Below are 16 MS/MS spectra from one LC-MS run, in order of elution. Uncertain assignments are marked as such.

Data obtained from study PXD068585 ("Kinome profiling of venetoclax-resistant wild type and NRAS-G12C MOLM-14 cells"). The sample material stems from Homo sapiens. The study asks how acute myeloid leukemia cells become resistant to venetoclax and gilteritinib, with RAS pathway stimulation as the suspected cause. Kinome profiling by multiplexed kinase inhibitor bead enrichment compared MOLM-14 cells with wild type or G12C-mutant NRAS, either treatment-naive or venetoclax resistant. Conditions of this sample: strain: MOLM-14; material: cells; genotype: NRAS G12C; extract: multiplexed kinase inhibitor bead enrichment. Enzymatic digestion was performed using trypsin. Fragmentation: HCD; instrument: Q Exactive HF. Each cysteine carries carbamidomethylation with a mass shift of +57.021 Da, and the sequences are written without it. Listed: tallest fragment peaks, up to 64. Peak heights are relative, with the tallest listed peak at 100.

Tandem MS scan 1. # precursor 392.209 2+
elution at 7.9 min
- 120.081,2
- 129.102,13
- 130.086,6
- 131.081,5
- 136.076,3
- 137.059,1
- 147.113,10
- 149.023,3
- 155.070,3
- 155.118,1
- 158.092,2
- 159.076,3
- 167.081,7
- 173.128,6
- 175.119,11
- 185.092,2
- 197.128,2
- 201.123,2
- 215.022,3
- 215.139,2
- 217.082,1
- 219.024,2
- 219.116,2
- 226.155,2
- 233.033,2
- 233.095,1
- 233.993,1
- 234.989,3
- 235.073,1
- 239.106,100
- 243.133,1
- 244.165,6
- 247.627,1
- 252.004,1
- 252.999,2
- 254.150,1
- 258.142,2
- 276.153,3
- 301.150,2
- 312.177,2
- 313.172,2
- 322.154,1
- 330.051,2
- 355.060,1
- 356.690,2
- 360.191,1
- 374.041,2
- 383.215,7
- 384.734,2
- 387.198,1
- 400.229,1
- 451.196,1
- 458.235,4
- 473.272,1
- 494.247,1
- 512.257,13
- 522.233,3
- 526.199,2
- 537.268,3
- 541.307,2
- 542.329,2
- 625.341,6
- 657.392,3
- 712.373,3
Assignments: {"y1 +R": 175.12, "y2 +H": 312.18, "y3 +A": 383.22, "y4 +E": 512.26, "y5 +L": 625.34, "y5 2+": 313.17, "y6 +S": 712.37, "y6 2+": 356.69, "b2 +AS": 159.08, "y1-NH3": 158.09, "y4-H2O": 494.25, "y4-H2O 2+": 247.63, "b3-H2O": 254.15, "a2": 131.08, "a3": 244.17}
Best candidate: ASLEAHR (0.99)
Formula: C32H54N12O11
Protein: Serine/threonine-protein phosphatase 6 regulatory subunit 2 (PPP6R2, O75170)
Protein's organism: Homo sapiens
Stretches of unproven order: none

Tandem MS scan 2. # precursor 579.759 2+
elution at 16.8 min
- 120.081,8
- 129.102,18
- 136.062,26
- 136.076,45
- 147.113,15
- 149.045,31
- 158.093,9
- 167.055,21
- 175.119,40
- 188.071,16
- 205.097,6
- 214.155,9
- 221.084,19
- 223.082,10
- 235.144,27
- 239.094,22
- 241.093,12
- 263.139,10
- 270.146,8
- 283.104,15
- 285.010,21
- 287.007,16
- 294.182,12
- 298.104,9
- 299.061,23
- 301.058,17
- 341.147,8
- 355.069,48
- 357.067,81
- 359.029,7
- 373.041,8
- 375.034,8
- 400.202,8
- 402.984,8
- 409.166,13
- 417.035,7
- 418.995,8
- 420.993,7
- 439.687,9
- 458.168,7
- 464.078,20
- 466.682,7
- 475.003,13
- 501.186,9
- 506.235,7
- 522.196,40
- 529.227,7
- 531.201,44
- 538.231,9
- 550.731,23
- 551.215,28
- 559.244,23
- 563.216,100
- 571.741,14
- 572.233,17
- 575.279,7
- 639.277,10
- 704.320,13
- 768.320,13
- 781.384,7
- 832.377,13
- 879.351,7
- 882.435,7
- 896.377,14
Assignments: {"y1 +R": 175.12, "y4 +SEM(ox)": 538.23, "y5 +T": 639.28, "y6 +E": 768.32, "y7 +Q": 896.38, "b2 +VY": 263.14, "y1-NH3": 158.09, "y5-CH4SO": 575.28, "y6-CH4SO": 704.32, "y7-CH4SO": 832.38, "y7-NH3": 879.35, "y7-H2O 2+": 439.69, "a2": 235.14, "Imm-Y": 136.08}
Best candidate: VYQETSEM(ox)R (0.99)
Formula: C47H75N13O19S
Protein: Myeloid leukemia factor 2 (MLF2, Q15773)
Protein's organism: Homo sapiens
Stretches of unproven order: V1-Y2, S6-M8

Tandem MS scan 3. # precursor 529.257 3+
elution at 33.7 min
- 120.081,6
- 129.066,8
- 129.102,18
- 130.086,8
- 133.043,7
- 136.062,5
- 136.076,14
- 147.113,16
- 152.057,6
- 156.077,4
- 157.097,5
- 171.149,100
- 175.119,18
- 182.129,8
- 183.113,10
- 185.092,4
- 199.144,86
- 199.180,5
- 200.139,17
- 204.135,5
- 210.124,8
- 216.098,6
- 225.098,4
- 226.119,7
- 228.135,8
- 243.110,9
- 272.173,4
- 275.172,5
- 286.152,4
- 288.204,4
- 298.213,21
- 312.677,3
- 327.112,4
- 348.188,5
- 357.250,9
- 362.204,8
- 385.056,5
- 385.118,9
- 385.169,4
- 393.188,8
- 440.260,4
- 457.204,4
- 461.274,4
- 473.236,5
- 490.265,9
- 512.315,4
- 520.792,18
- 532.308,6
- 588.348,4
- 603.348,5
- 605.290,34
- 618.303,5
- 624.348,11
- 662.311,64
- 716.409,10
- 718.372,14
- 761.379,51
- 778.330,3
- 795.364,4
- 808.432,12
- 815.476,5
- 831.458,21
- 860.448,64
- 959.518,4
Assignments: {"y1 +R": 175.12, "y4 +PPA": 440.26, "y6 +PS": 624.35, "y6 2+": 312.68, "y8 +PS": 808.43, "b2 +HS": 225.10, "b4 +PA": 393.19, "b6 +PQ": 618.30, "b7 +C": 778.33, "Imm-C(cam)": 133.04}
Best candidate: HSPAPQCPSPSPPAR (0.90)
Formula: C67H104N22O21S
Protein: TANK-binding kinase 1-binding protein 1 (TBKBP1, A7MCY6)
Protein's organism: Homo sapiens
Stretches of unproven order: H1-S2, P3-A4, P5-Q6, P8-S9, P10-S11, P12-A14
Probably co-isolated: NGAVQTIAQR, charge 2, m/z 529.29; its peaks: b3 243.11, y5 588.35, y6 716.41, y7 815.48

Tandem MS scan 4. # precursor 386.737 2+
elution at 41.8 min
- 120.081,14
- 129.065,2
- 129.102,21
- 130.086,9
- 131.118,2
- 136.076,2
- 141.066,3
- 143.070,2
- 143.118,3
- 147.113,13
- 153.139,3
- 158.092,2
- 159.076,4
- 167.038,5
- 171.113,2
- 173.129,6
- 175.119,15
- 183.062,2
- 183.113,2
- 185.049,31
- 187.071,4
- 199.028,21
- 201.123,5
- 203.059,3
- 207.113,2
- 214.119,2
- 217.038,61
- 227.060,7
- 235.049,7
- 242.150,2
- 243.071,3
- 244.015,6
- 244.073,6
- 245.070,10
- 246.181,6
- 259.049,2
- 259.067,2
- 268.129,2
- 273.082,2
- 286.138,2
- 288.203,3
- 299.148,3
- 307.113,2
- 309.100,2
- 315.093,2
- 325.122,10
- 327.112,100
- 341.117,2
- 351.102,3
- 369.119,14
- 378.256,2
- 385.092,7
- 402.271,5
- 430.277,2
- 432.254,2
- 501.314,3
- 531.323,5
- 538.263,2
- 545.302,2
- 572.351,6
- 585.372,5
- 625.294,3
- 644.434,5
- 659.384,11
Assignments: {"y1 +R": 175.12, "y2 +L": 288.20, "y4 +AA": 430.28, "y5 +A": 501.31, "y6 +A": 572.35, "y7 +S": 659.38, "b2 +IS": 201.12, "y1-NH3": 158.09, "b2-H2O": 183.11, "a2": 173.13}
Best candidate: ISAAAALR (0.90)
Formula: C33H61N11O10
Protein: Mitogen-activated protein kinase 7 (MAPK7, Q13164)
Protein's organism: Homo sapiens
Stretches of unproven order: none

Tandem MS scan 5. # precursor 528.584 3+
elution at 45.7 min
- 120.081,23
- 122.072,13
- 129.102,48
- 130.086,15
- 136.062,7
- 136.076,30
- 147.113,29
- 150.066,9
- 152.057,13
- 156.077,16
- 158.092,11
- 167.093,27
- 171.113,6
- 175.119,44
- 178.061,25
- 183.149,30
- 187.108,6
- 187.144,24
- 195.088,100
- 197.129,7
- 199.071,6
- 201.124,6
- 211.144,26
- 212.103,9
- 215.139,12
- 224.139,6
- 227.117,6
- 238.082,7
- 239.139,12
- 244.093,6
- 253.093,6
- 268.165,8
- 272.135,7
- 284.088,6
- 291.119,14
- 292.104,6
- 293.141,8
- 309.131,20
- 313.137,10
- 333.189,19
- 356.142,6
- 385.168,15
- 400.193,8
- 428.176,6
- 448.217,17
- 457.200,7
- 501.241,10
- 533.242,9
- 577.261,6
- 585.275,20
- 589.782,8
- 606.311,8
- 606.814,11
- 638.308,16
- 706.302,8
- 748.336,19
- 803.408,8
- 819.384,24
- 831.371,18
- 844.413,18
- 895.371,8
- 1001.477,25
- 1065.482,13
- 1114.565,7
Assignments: {"y1 +R": 175.12, "y3 +AS": 333.19, "y4 +D": 448.22, "y5 +H": 585.28, "y5 2+": 293.14, "y6 +Y": 748.34, "y7 +M(ox)": 895.37, "y9 +GL": 1065.48, "y9 2+": 533.24, "y10 2+ +L": 589.78, "y11 2+ +P": 638.31, "b2 +GH": 195.09, "b3 +N": 309.13, "y1-NH3": 158.09, "y7-CH4SO": 831.37, "y9-CH4SO": 1001.48, "y9-CH4SO 2+": 501.24, "y10-CH4SO": 1114.57, "y11-CH4SO 2+": 606.31, "b3-H2O": 291.12, "b3-NH3": 292.10, "b8-NH3": 819.38, "a2": 167.09, "int LG": 171.11, "int PL-CO": 183.15, "int PL": 211.14, "int NP": 212.10, "int HD": 253.09, "int PLG": 268.17, "Imm-Y": 136.08, "y11-CH4SO 2+ M+1": 606.81}
Best candidate: GHNPLGLM(ox)YHDASR (0.99)
Formula: C67H102N22O21S
Protein: Thymidine kinase 2, mitochondrial (TK2, O00142)
Protein's organism: Homo sapiens
Stretches of unproven order: G1-H2, G6-L7, A12-S13

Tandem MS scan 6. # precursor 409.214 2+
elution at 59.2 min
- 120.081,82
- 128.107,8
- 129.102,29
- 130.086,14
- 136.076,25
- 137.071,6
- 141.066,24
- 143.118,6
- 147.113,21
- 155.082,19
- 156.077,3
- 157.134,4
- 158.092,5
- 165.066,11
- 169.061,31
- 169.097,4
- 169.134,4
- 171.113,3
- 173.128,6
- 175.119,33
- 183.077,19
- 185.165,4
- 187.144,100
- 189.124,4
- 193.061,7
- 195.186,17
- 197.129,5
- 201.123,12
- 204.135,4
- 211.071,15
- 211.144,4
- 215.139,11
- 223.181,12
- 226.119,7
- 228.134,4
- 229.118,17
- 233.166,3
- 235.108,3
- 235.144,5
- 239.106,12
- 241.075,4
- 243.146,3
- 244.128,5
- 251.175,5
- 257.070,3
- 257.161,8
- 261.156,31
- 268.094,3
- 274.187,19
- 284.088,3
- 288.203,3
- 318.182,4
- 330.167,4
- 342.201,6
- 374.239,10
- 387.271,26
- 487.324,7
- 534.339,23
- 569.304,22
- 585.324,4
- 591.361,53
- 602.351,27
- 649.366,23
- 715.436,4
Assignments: {"y1 +R": 175.12, "y2 +V": 274.19, "y3 +L": 387.27, "y4 +F": 534.34, "y5 +D": 649.37, "b2 +(pyro)-QG": 169.06, "b3 +D": 284.09, "y1-NH3": 158.09, "y2-NH3": 257.16, "a2": 141.07, "Imm-F": 120.08}
Best candidate: (pyro)-QGDFLVR (0.99)
Formula: C37H56N10O11
Protein: Tyrosine-protein kinase Fer (FER, P16591)
Protein's organism: Homo sapiens
Stretches of unproven order: Q1-G2
Probably co-isolated: TLDLINK, charge 2, m/z 408.74; its peaks: y1 147.11, b2 215.14, y2 261.16, b3 330.17, y3 374.24, y4 487.32, y5 602.35, y6 715.44

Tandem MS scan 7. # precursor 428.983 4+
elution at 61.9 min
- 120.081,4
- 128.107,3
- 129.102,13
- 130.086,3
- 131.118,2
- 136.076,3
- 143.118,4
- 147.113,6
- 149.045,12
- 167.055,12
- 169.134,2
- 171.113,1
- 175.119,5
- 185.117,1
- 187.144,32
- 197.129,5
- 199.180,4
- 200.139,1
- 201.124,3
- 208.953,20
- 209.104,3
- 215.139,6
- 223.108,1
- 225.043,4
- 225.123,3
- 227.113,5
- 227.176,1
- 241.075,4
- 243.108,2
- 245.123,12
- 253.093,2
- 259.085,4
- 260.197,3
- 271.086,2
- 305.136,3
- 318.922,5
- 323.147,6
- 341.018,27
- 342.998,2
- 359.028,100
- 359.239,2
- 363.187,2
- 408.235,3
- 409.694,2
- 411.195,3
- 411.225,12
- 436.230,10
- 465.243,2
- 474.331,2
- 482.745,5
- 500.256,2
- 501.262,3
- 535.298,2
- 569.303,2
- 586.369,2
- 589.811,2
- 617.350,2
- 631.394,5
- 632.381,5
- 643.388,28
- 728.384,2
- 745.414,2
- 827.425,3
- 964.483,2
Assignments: {"y1 +K": 147.11, "y3 +TD": 363.19, "y7": 827.43, "y8 +H": 964.48, "y8 2+": 482.75, "y10 2+ +TL": 589.81, "b2 +HA": 209.10, "b3 +N": 323.15, "b4 +I": 436.23, "b5 +V": 535.30, "b9 2+": 501.26, "y1-H2O": 129.10, "y1-NH3": 130.09, "b3-H2O": 305.14, "a4": 408.24}
Best candidate: HANIVTLHDIVHTDK (0.90)
Formula: C75H121N23O23
Protein: Cyclin-dependent kinase 17 (CDK17, Q00537)
Protein's organism: Homo sapiens
Stretches of unproven order: H1-A2, T6-L7, I10-H12, T13-D14

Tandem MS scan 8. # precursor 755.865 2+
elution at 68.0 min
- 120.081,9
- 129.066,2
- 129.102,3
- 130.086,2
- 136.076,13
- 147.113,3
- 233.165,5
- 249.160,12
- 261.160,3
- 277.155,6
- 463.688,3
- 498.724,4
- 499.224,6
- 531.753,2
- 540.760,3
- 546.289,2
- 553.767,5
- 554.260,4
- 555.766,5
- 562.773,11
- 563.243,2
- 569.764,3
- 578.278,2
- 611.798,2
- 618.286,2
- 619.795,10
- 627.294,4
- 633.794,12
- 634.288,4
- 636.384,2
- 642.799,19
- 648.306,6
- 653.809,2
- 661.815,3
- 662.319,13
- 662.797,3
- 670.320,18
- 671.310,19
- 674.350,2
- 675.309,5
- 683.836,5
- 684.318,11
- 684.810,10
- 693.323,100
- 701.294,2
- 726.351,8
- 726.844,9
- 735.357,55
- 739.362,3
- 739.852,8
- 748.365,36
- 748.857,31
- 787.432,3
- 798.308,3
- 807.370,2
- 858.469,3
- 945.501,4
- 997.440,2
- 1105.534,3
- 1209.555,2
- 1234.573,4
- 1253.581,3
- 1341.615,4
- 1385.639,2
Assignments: {"y1 +K": 147.11, "y5": 546.29, "y6 +Q": 674.35, "y7 +L": 787.43, "y8 +A": 858.47, "y9 +S": 945.50, "y10 +C": 1105.53, "y11 +E": 1234.57, "b2 +YL": 277.16, "y1-H2O": 129.10, "y1-NH3": 130.09, "a2": 249.16, "Imm-Y": 136.08}
Best candidate: YLECSALQQDGVK (0.90)
Formula: C64H103N17O23S
Protein: Rho-related GTP-binding protein RhoG (RHOG, P84095)
Protein's organism: Homo sapiens
Stretches of unproven order: Y1-L2, Q9-V12

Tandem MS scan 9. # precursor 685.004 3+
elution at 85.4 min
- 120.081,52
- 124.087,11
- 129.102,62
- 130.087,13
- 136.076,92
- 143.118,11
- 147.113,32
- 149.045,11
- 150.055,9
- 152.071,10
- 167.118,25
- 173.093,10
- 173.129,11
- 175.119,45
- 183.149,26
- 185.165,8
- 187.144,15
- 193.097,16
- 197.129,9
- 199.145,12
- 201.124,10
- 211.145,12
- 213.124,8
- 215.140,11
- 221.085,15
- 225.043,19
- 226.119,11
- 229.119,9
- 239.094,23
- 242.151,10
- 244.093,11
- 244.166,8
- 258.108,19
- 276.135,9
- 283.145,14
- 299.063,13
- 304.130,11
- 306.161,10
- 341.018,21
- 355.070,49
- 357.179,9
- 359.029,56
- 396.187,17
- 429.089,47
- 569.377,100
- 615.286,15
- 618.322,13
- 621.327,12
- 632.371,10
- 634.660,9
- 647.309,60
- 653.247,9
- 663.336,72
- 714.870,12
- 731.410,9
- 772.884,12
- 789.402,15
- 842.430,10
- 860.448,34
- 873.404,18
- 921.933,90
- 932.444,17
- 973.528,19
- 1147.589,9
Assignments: {"y1 +R": 175.12, "y12 2+": 714.87, "y15 2+ +SDD": 873.40, "y16 2+ +P": 921.93, "y17 3+ +P": 647.31, "b2 +LP": 211.15, "y6-H2O 2+": 357.18, "a2": 183.15, "Imm-F": 120.08}
Best candidate: LPPSDDAEFRPPELQGER (0.60)

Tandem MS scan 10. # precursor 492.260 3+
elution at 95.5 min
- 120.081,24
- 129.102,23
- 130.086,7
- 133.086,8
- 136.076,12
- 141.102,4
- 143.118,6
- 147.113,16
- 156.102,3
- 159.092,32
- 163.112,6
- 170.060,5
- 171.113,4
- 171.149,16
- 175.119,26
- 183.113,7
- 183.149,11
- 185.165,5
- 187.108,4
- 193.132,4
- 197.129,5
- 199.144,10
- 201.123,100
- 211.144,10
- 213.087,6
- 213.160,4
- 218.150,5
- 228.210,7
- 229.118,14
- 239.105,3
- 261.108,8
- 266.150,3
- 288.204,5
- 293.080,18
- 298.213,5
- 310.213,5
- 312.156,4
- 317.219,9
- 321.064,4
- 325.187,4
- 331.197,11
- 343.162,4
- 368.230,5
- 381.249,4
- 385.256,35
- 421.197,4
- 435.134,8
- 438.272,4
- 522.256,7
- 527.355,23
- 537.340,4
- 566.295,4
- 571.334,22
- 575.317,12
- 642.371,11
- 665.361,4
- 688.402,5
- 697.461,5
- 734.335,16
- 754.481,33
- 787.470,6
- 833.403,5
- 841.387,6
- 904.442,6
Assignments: {"y1 +R": 175.12, "y2 +L": 288.20, "y3 +P": 385.26, "y3 2+": 193.13, "y4 +W": 571.33, "y5 +A": 642.37, "b4": 522.26, "b6 +PD": 734.34, "b7 +V": 833.40, "b8 +A": 904.44, "y3-NH3": 368.23, "a3": 331.20, "int PDV": 312.16, "Imm-Y": 136.08, "Imm-W": 159.09}
Best candidate: KTEYPDVAWPLR (0.99)
Formula: C69H103N17O19
Protein: Receptor-interacting serine/threonine-protein kinase 2 (RIPK2, O43353)
Protein's organism: Homo sapiens
Stretches of unproven order: K1-Y4, P5-D6
Probably co-isolated: DLGGLPIVAK, charge 2, m/z 491.80; its peaks: y1 147.11, y2 218.15, b2 229.12, y3 317.22, b4 343.16, y5 527.36, y7 697.46, y8 754.48

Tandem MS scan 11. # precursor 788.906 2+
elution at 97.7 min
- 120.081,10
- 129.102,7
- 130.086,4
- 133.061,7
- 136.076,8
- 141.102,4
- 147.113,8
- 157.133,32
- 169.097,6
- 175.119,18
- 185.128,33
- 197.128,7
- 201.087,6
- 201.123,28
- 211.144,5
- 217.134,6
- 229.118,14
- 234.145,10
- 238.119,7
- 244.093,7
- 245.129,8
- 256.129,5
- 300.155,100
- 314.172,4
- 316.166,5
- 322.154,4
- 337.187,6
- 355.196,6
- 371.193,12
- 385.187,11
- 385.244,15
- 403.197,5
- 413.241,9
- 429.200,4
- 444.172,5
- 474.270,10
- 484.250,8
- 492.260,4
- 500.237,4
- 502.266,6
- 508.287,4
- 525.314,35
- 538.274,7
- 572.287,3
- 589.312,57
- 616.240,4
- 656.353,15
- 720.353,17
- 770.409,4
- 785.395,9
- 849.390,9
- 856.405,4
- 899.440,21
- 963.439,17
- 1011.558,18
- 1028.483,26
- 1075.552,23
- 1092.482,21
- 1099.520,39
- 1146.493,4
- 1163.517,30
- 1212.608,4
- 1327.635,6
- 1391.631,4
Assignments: {"y1 +K": 147.11, "y2 +S": 234.15, "y10": 1075.55, "y10 2+": 538.27, "b2 +FP": 245.13, "b3 +A": 316.17, "b4 +S": 403.20, "b5 +V": 502.27, "y1-H2O": 129.10, "y1-NH3": 130.09, "b4-H2O": 385.19, "b5-H2O": 484.25, "b9-H2O": 856.41, "a2": 217.13, "a5": 474.27, "Imm-F": 120.08}
Best candidate: FPASVPM(ox)GAQDLISK (0.90)
Formula: C70H113N17O22S
Protein: Aurora kinase B (AURKB, Q96GD4)
Protein's organism: Homo sapiens
Stretches of unproven order: F1-P2, P6-I13

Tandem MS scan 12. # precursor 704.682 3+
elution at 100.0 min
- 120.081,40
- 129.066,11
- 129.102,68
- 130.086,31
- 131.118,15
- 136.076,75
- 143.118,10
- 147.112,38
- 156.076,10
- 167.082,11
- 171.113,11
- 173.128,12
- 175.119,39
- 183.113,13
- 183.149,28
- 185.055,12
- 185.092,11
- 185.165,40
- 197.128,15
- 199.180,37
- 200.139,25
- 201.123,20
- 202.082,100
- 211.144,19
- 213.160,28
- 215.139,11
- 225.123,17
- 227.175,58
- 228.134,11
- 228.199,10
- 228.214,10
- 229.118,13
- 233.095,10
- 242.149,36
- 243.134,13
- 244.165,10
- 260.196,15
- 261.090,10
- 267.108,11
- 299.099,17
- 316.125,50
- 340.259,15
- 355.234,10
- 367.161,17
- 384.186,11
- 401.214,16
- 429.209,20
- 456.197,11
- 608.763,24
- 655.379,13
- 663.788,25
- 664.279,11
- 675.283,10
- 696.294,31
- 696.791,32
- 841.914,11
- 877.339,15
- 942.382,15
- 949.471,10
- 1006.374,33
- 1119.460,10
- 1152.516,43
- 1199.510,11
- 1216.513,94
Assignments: {"y1 +K": 147.11, "y5": 675.28, "y7 +SD": 877.34, "y8 +E": 1006.37, "y9 +I": 1119.46, "y10 +P": 1216.51, "y10 2+": 608.76, "b2 +SN": 202.08, "b3 +N": 316.13, "b4 +I": 429.21, "b6 +LL": 655.38, "y1-H2O": 129.10, "y1-NH3": 130.09, "y8-CH4SO": 942.38, "y10-CH4SO": 1152.52, "y11-H2O 2+": 663.79, "y11-NH3 2+": 664.28, "b2-NH3": 185.06, "b3-NH3": 299.10, "a4": 401.21, "int ILL": 340.26, "int LLQ": 355.23}
Best candidate: SNNILLLQPIESDDM(ox)EHK (0.99)
Formula: C89H146N24O33S
Protein: Mitogen-activated protein kinase kinase kinase 11 (MAP3K11, Q16584)
Protein's organism: Homo sapiens
Stretches of unproven order: S1-N2, L7-Q8, S12-D13, D14-H17

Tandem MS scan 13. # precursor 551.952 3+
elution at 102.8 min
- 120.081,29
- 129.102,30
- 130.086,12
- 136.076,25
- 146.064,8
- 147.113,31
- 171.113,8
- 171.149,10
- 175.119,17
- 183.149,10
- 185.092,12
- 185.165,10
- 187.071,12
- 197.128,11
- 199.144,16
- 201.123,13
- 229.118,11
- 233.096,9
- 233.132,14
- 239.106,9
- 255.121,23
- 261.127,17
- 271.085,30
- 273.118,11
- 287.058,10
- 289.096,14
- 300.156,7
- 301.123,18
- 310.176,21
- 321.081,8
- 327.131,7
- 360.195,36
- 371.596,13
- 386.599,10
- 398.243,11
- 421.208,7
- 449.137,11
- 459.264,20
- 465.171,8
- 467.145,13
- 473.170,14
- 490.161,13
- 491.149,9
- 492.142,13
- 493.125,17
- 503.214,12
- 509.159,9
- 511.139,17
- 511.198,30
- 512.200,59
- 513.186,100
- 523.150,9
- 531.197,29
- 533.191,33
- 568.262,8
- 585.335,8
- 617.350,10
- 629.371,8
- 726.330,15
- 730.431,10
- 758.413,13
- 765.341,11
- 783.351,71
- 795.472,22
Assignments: {"y1 +K": 147.11, "y2 +Y": 310.18, "y4 +EE": 568.26, "y6 +GT": 726.33, "y7 +G": 783.35, "b2 +M(ox)I": 261.13, "b3 +V": 360.20, "b4 +V": 459.26, "b6 +LG": 629.37, "b7 +E": 758.41, "y1-H2O": 129.10, "y1-NH3": 130.09, "y3-H2O": 421.21, "y7-H2O": 765.34, "b2-CH4SO": 197.13, "a2": 233.13, "int LGE": 300.16, "Imm-Y": 136.08}
Best candidate: M(ox)IVVLGEIGGTEEYK (0.99)
Formula: C73H120N16O25S
Protein: ATP-citrate synthase (ACLY, P53396)
Protein's organism: Homo sapiens
Stretches of unproven order: M1-I2, L5-G6, G10-T11

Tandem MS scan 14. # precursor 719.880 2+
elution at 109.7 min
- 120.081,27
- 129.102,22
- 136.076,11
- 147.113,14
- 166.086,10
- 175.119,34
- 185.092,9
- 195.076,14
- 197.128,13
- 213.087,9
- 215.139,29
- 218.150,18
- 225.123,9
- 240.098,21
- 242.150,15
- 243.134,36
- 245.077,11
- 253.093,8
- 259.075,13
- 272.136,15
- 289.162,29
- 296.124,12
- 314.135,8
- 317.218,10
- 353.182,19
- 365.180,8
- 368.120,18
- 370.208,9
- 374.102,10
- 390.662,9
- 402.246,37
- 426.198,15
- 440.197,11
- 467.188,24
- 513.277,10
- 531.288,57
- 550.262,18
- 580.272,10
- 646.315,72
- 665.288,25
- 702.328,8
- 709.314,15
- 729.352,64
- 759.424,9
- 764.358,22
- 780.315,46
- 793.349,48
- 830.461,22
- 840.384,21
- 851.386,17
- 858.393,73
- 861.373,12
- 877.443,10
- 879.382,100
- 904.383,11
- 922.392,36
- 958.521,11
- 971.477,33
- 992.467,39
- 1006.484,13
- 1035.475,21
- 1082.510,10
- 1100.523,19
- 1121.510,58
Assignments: {"y1 +K": 147.11, "y2 +A": 218.15, "y3 +V": 317.22, "y7": 759.42, "y8 +A": 830.46, "y9 +Q": 958.52, "b2 +(pyro)-QQ": 240.10, "b3 +L": 353.18, "y1-H2O": 129.10}
Best candidate: (pyro)-QQLQQAEEALVAK (0.90)
Formula: C62H103N17O22
Protein: NF-kappa-B essential modulator (IKBKG, Q9Y6K9)
Protein's organism: Homo sapiens
Stretches of unproven order: Q1-Q2, E7-L10
Probably co-isolated: DPTVHDDVLELEM(ox)DELNR, charge 3, m/z 719.33; its peaks: y1 175.12, b2 213.09, y2 289.16, b3 314.14, y3 402.25, y4 531.29, b5 550.26, y5 646.32, b6 665.29, b7 780.32, y6 793.35, b8 879.38, y7 922.39, b9 992.47, y8 1035.48, b10 1121.51

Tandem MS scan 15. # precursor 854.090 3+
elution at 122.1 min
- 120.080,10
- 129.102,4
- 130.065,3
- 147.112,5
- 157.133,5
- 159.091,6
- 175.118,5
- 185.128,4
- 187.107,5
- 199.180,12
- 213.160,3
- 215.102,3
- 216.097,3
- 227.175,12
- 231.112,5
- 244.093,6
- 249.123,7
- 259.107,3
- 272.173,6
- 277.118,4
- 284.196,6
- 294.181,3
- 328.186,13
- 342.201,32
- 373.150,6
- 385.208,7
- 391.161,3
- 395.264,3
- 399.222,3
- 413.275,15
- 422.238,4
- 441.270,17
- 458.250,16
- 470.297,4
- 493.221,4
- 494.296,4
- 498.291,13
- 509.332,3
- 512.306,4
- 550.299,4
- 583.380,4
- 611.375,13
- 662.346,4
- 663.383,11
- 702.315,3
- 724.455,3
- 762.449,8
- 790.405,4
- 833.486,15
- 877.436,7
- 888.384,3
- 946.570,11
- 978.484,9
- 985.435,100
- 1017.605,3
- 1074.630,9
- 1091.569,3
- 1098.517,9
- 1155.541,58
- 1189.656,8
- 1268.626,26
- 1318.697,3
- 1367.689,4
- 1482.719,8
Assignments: {"y1 +R": 175.12, "y6": 662.35, "y7 +Q": 790.41, "y8 +S": 877.44, "y9 +T": 978.48, "y10 +I": 1091.57, "b2 +AI": 185.13, "a2": 157.13, "Imm-W": 159.09}
Best candidate: AISPDSPISQSWAEITSQTEGLSR (0.90)
Formula: C109H174N30O41
Protein: Tyrosine-protein kinase Fes/Fps (FES, P07332)
Protein's organism: Homo sapiens
Stretches of unproven order: A1-I2, S3-E14, T19-S23
Probably co-isolated: ILDVIGLPGEEDWPR, charge 2, m/z 854.95; its peaks: b2 227.18, y2 272.17, b3 342.20, b4 441.27, y3 458.25, b6 611.38, y5 702.32, b7 724.46, y7 888.38, y8 985.44, y9 1098.52, y10 1155.54, y11 1268.63, y12 1367.69, y13 1482.72

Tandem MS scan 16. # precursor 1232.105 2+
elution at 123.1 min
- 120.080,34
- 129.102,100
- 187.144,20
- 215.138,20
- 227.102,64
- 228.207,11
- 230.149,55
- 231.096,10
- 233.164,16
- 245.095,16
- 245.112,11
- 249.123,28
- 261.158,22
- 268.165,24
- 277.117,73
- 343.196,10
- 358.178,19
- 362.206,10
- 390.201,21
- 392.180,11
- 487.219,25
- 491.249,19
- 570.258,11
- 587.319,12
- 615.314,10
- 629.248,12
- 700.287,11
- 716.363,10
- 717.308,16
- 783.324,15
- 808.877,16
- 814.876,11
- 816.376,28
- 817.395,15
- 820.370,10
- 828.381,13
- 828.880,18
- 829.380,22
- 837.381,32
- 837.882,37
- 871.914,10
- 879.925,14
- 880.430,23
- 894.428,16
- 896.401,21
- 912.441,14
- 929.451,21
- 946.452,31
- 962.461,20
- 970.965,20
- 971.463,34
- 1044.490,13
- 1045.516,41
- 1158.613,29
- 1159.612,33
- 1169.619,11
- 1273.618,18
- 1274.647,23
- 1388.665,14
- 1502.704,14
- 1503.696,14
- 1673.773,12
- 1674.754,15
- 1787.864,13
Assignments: {"y2 +EP": 245.11, "y3 +F": 392.18, "b2 +TK": 230.15, "b5 +PM(ox)L": 587.32, "b6 +E": 716.36, "b8 +TE": 946.45, "b9 +V": 1045.52, "b10 +L": 1158.61, "b11 +D": 1273.62, "b13 +ND": 1502.70, "b15 2+ +GG": 808.88, "b16 +G": 1673.77, "b16 2+": 837.38, "b18 2+ +LA": 929.45, "y2-H2O": 227.10, "b16-H2O 2+": 828.38, "b16-NH3 2+": 828.88, "b19-H2O 2+": 970.97, "b19-NH3 2+": 971.46, "int GLAT": 343.20, "int PM(ox)L": 358.18, "int TIF": 362.21, "int IFE": 390.20, "int PM(ox)LE": 487.22, "int TIFE": 491.25, "int PM(ox)LETE": 717.31, "Imm-F": 120.08, "b16-NH3 2+ M+1": 829.38, "b16 2+ M+1": 837.88, "b10 M+1": 1159.61, "b13 M+1": 1503.70}
Best candidate: TKPM(ox)LETEVLDNDGGGLATIFEP (0.99)
Formula: C107H171N25O39S
Protein: Exportin-5 (XPO5, Q9HAV4)
Protein's organism: Homo sapiens
Stretches of unproven order: T1-K2, P3-L5, T7-E8, N12-D13, L17-A18, T19-I20, E22-P23